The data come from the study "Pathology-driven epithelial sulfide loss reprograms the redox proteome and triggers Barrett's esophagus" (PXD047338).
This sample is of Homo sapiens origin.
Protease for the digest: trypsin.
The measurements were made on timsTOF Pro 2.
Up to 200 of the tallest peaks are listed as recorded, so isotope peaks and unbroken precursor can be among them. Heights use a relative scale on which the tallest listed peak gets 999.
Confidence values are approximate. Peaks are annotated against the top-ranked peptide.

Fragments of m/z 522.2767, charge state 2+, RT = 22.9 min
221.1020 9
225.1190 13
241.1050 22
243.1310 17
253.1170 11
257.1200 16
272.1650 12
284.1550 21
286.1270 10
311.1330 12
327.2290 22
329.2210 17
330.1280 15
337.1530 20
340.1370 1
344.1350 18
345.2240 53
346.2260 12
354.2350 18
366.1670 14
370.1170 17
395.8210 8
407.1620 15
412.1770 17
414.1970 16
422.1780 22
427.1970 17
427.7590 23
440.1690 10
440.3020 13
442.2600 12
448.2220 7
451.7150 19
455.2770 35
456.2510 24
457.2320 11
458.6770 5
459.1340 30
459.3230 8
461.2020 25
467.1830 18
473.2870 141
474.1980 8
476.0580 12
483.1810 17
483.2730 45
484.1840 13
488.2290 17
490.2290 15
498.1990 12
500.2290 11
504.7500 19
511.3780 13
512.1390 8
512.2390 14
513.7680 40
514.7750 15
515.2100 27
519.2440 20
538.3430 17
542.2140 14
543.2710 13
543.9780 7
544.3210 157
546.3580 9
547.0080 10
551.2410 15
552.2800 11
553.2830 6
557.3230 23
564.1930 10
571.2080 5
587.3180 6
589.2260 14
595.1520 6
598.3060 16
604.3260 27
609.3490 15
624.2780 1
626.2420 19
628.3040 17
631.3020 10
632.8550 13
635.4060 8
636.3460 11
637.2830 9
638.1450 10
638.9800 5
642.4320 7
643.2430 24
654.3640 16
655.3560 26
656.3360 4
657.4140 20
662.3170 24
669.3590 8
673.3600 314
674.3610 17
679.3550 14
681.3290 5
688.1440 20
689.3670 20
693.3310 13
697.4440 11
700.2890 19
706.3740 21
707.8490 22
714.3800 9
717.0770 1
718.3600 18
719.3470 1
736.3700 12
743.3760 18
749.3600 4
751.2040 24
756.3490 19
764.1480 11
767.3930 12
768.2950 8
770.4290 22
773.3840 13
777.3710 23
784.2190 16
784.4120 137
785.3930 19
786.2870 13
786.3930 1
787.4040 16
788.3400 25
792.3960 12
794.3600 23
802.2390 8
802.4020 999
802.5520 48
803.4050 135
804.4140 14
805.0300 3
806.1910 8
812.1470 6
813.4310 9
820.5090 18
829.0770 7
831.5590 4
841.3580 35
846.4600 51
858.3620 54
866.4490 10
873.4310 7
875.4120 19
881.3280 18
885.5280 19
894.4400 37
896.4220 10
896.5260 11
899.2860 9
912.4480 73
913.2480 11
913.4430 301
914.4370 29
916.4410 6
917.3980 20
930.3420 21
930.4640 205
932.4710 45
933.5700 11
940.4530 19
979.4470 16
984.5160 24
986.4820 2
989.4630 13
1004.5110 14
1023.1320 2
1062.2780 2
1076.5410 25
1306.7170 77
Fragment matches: 225.1190 is b2-NH3, 330.1280 is int(EEA), 345.2240 is y3, 346.2260 is y3 M+1, 456.2510 is y4-NH3, 473.2870 is y4, 500.2290 is b4, 513.7680 is p-NH3^2, 544.3210 is y5, 655.3560 is y6-H2O, 656.3360 is y6-NH3, 673.3600 is y6, 674.3610 is y6 M+1, 681.3290 is b6-H2O, 756.3490 is b7, 802.4020 is y7, 803.4050 is y7 M+1, 804.4140 is y7 M+2, 912.4480 is y8-H2O, 913.4430 is y8-NH3, 930.4640 is y8
Leading candidate: LQEEAQGLR
Confidence: almost certain
Chemical formula: C43H74N14O16
Theoretical neutral mass: 1042.5407 Da
Error: -1.8 ppm
Matched intensity: 50%
Bonds covered: 7 of 8
Protein match: Prominin-2 (PROM2, Q8N271)
Organism: Homo sapiens
Residues whose order the peaks leave open: L8-R9